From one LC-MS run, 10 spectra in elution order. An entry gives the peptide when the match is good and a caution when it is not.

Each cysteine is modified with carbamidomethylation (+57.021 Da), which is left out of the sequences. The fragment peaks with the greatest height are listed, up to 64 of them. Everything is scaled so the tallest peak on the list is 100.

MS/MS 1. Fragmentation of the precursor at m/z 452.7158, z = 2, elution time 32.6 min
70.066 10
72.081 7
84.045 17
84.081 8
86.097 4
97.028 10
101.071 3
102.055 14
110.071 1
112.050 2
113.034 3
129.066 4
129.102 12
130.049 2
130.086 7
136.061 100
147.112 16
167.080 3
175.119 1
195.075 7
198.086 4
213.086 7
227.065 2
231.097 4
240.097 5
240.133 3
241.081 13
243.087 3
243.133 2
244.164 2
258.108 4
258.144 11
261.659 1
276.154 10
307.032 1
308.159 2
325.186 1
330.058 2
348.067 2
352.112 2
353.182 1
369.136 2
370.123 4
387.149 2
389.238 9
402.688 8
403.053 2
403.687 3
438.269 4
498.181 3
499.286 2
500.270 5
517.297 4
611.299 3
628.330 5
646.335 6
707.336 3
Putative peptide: EEEQIEK
Est. probability: 98%
Modifications: none
Share of listed intensity explained: 42%
Ions assigned:
- y1, 147.112
- y2, 276.154
- y3, 389.238
- y4, 517.297
- y5, 646.335
- y1-H2O, 129.102
- y1-NH3, 130.086
- y2-H2O, 258.144
- y4-H2O, 499.286
- y4-NH3, 500.270
- y5-H2O, 628.330
- b2-H2O, 241.081
- b3-H2O, 370.123
- b4-H2O, 498.181
- a1, 102.055
- a2, 231.097
- internal EEQ-H2O, 369.136
- internal EEQ, 387.149
- Imm-E-H2O, 84.045
- Imm-K-NH3, 84.081
- Imm-L/I, 86.097
- Imm-Q, 101.071

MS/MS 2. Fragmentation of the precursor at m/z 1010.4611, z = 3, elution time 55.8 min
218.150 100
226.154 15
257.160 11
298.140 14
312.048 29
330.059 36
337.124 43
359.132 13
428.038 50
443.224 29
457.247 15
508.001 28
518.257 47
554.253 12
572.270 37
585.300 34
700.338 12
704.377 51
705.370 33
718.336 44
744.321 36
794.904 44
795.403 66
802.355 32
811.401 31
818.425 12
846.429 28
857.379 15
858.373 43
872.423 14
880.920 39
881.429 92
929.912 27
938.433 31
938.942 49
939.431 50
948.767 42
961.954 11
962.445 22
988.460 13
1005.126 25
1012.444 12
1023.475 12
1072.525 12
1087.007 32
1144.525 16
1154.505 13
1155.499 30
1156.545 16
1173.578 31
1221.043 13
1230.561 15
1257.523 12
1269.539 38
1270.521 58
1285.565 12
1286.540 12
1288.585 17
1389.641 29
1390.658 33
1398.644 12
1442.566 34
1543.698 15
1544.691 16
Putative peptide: no peptide assigned

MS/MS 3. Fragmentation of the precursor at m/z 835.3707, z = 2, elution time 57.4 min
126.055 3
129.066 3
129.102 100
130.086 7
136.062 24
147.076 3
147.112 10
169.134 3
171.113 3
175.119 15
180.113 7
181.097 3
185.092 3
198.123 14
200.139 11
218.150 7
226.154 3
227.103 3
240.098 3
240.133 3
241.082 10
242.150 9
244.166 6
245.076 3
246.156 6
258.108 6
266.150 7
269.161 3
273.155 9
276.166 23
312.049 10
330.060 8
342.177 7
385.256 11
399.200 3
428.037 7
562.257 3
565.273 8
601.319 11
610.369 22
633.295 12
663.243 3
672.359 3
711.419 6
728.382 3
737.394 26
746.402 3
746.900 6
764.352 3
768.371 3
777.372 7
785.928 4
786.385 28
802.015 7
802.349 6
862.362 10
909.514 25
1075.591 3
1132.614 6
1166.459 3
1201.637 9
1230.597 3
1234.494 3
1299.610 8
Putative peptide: SGKS[+79.9663]GPS[+79.9663]PTTPQPLR
Est. probability: 95%
Modifications: phosphorylation on S4 and phosphorylation on S7
Share of listed intensity explained: 25%
Ions assigned:
- y1, 175.119
- y3, 385.256
- y5, 610.369
- y6, 711.419
- y8, 909.514
- y11, 1230.597
- b3, 273.155
- y10-H3PO4, 1075.591
- y11-H3PO4, 1132.614
- y12-H3PO4, 1299.610
- b4-H3PO4, 342.177
- b5-H3PO4, 399.200
- b7-H3PO4, 663.243
- prec-H3PO4^2+, 786.385

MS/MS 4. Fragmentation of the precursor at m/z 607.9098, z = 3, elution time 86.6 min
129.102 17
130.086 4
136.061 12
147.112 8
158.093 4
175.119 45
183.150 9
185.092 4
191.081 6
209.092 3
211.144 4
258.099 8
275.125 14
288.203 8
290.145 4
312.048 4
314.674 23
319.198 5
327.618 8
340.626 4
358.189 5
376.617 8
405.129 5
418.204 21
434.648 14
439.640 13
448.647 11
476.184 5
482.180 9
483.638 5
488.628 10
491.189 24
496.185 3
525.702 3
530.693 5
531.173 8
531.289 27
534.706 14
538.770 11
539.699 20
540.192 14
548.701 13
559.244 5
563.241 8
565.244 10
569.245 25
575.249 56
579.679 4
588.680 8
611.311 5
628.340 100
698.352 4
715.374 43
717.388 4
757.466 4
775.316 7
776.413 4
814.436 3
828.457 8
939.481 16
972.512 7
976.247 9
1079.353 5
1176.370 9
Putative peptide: unidentified

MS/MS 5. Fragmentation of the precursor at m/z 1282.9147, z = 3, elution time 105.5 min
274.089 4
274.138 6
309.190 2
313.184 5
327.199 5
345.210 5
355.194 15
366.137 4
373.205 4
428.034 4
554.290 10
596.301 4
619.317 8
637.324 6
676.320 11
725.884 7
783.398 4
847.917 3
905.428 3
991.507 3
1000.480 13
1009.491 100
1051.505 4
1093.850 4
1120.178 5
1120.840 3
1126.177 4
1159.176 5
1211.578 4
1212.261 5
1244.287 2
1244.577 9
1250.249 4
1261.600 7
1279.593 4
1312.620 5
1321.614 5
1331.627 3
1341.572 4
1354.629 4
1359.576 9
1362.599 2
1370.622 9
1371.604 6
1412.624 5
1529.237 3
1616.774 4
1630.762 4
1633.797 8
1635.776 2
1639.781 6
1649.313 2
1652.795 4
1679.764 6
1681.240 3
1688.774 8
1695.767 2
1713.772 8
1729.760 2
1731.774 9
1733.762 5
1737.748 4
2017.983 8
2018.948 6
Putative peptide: ATTVPGS[+79.9663]PSKTPEEVST[+79.9663]PPEEDRLYLQTPTSSER
Est. probability: 45%
Other contenders: ATTVPGSPSKT[+79.9663]PEEVST[+79.9663]PPEEDRLYLQTPTSSER (20%); ATTVPGSPS[+79.9663]KTPEEVST[+79.9663]PPEEDRLYLQTPTSSER (10%); ATTVPGS[+79.9663]PSKTPEEVS[+79.9663]TPPEEDRLYLQTPTSSER (5%)
Same sequence; the site is what is uncertain.
Ions assigned, taking the likeliest candidate:
- y6, 676.320
- y8, 905.428
- y12^2+, 725.884
- y13^2+, 783.398
- y14^2+, 847.917
- y17, 2017.983
- y17^2+, 1009.491
- y23^2+, 1370.622
- y30^2+, 1737.748
- b3, 274.138
- b4, 373.205
- y17-H2O^2+, 1000.480
- y23-H3PO4^2+, 1321.614
- y24-NH3^2+, 1412.624
- y30-H3PO4^2+, 1688.774
- b4-H2O, 355.194
- b7-H3PO4, 596.301
- b17-H3PO4, 1731.774
- b31-H3PO4^2+, 1679.764
- a4, 345.210
- prec-H3PO4^3+, 1250.249
- internal KTP-H2O, 309.190
- internal PSK, 313.184
- internal KTP, 327.199

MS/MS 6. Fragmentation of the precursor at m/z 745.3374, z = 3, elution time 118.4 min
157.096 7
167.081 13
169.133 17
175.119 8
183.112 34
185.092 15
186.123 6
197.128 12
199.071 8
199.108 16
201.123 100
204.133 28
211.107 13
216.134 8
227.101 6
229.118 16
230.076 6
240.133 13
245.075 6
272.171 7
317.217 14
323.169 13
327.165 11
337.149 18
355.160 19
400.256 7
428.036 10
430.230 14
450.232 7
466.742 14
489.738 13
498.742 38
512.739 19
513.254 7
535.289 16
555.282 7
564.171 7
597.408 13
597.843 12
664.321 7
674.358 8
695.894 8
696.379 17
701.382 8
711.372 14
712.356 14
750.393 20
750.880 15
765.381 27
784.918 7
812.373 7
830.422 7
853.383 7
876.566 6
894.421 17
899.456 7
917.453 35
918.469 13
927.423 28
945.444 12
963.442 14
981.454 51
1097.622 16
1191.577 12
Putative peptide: EVGSLKDM[+15.9949]S[+79.9663]PLSETEM[+15.9949]ALGK
Est. probability: 70%
Other contenders: EVGS[+79.9663]LKDM[+15.9949]SPLSETEM[+15.9949]ALGK (20%)
Same sequence; the site is what is uncertain.
Ions assigned, taking the likeliest candidate:
- y2, 204.133
- y3, 317.217
- y5, 535.289
- y7, 765.381
- y8, 894.421
- y9, 981.454
- b2, 229.118
- y2-H2O, 186.123
- y7-CH4SO, 701.382
- y8-CH4SO, 830.422
- y9-CH4SO, 917.453
- y9-H2O, 963.442
- b2-H2O, 211.107
- b4-H2O, 355.160
- a2, 201.123

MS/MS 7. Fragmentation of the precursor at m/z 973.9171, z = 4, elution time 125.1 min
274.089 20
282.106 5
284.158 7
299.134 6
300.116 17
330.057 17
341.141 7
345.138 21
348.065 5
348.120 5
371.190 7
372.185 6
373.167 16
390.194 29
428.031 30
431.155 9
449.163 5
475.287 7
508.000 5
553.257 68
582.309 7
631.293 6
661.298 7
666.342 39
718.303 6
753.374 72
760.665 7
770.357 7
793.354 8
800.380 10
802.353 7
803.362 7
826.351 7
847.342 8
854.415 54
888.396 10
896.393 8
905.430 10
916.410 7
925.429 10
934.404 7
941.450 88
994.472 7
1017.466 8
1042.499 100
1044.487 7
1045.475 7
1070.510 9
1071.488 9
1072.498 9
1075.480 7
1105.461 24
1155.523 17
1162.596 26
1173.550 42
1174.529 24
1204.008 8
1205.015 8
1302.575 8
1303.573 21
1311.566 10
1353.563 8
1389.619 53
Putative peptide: GAESPFEEKSEKQSS[+79.9663]PDQVS[+79.9663]PVSEMTSTSLYQDK
Est. probability: 50%
Other contenders: GAESPFEEKSEKQS[+79.9663]SPDQVS[+79.9663]PVSEMTSTSLYQDK (10%); GAESPFEEKSEKQS[+79.9663]S[+79.9663]PDQVSPVSEMTSTSLYQDK (10%); GAESPFEEKS[+79.9663]EKQSSPDQVS[+79.9663]PVSEMTSTSLYQDK (10%)
Same sequence; the site is what is uncertain.
Ions assigned, taking the likeliest candidate:
- y3, 390.194
- y4, 553.257
- y5, 666.342
- y6, 753.374
- y7, 854.415
- y8, 941.450
- y9, 1042.499
- y10, 1173.550
- y11, 1302.575
- y12, 1389.619
- b4, 345.138
- b7, 718.303
- b8, 847.342
- y3-H2O, 372.185
- y3-NH3, 373.167
- y10-H2O, 1155.523
- b15-H3PO4^2+, 802.353
- b20-H3PO4^2+, 1105.461
- b24-H3PO4^2+, 1311.566
- internal PVS, 284.158
- internal PDQ, 341.141
- internal SEM, 348.120

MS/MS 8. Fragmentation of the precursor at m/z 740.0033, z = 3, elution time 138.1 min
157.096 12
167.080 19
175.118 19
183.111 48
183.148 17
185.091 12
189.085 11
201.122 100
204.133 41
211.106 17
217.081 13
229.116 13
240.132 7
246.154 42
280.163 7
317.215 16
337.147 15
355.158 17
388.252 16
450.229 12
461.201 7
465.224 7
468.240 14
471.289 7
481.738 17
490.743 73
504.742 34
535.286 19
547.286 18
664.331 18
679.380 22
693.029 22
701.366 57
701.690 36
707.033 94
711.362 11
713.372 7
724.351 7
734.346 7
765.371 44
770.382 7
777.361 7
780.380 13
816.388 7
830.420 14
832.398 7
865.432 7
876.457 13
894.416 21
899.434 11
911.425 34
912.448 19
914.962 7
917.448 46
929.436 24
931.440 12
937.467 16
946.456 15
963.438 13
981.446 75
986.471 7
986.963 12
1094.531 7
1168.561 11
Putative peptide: EVGSLKDMS[+79.9663]PLSETEM[+15.9949]ALGK
Est. probability: 70%
Other contenders: EVGS[+79.9663]LKDMSPLSETEM[+15.9949]ALGK (30%)
Same sequence; the site is what is uncertain.
Ions assigned, taking the likeliest candidate:
- y2, 204.133
- y3, 317.215
- y4, 388.252
- y5, 535.286
- y6, 664.331
- y7, 765.371
- y8, 894.416
- y9, 981.446
- y10, 1094.531
- b2, 229.116
- y5-CH4SO, 471.289
- y8-CH4SO, 830.420
- y9-CH4SO, 917.448
- y9-H2O, 963.438
- y18-H3PO4^2+, 946.456
- b2-H2O, 211.106
- b4-H2O, 355.158
- b5-H2O, 468.240
- b7-H2O, 711.362
- b9-H3PO4, 929.436
- b9-H3PO4^2+, 465.224
- a2, 201.122
- internal EM[+15.9949]AL, 461.201

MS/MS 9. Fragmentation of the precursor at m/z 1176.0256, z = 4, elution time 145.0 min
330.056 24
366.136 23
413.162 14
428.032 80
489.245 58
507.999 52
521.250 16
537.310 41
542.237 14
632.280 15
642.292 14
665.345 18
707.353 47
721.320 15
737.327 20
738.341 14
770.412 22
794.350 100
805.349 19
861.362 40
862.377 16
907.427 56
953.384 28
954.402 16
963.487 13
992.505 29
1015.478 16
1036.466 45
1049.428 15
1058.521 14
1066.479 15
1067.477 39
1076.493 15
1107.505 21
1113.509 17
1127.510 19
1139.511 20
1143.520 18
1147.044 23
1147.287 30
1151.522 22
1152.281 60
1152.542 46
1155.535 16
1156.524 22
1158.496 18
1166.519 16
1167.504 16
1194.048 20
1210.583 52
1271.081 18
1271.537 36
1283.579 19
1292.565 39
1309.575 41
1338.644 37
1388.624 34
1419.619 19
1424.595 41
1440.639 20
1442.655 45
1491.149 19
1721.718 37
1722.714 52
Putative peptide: unknown

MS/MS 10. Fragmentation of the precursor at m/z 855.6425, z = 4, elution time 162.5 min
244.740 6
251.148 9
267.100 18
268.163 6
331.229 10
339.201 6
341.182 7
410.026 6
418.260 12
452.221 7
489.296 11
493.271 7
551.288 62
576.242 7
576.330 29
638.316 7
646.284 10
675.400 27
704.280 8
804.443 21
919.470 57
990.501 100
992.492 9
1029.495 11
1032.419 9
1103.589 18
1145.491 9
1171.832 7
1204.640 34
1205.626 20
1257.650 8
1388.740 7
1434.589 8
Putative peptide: HLSNVSS[+79.9663]TGS[+79.9663]IDM[+15.9949]VDSPQLATLADEVSASLAK
Est. probability: 25%
Other contenders: HLSNVSS[+79.9663]T[+79.9663]GSIDM[+15.9949]VDSPQLATLADEVSASLAK (15%); HLSNVSS[+79.9663]TGSIDM[+15.9949]VDS[+79.9663]PQLATLADEVSASLAK (10%); HLSNVSST[+79.9663]GS[+79.9663]IDM[+15.9949]VDSPQLATLADEVSASLAK (10%)
Same sequence; the site is what is uncertain.
Ions assigned, taking the likeliest candidate:
- y3, 331.229
- y4, 418.260
- y5, 489.296
- y6, 576.330
- y7, 675.400
- y8, 804.443
- y9, 919.470
- y10, 990.501
- y11, 1103.589
- y12, 1204.640
- y14, 1388.740
- b2, 251.148
- b4, 452.221
- b5, 551.288
- b6, 638.316
- y13-H2O, 1257.650
- b10-H3PO4, 1032.419
- b11-H3PO4, 1145.491
- b13-H3PO4^2+, 704.280
- internal PQL, 339.201

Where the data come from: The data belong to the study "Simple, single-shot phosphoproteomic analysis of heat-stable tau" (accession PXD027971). Organisms in this study: Macaca mulatta and Rattus norvegicus. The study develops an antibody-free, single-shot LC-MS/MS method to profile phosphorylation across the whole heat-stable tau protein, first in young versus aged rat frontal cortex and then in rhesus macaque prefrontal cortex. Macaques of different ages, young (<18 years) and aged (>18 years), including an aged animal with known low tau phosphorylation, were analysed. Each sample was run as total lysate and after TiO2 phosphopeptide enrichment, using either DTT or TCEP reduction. Conditions of this sample: material: dorsolateral prefrontal cortex; time: 28.6 years of age; age group: aged; extract: heat-stable fraction, TiO2 phosphopeptide enrichment. Protease: trypsin. Spectrometer: Q Exactive.